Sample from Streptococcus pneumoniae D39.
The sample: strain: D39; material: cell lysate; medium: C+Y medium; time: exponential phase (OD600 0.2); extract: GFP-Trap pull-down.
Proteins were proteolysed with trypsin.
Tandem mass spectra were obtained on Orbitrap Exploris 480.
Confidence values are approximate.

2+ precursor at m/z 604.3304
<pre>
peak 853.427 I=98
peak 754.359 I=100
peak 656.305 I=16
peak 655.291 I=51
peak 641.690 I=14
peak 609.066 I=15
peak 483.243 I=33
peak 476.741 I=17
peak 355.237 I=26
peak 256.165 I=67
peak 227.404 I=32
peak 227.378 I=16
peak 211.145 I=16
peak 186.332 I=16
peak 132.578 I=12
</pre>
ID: AALVVVGDHNGR
ID confidence: 0.90
Mods: none
Molecular formula: C51H86N18O16
Precursor mass error: -0.6 ppm
Matched intensity: 71%
Taxon: Streptococcus pneumoniae
Neutral mass: 1206.646 Da
Cleavage: one end was not made by the enzyme
Annotated peaks: 256.165: b3; 355.237: b4; 483.243: y4; 655.291: y6; 754.359: y7; 853.427: y8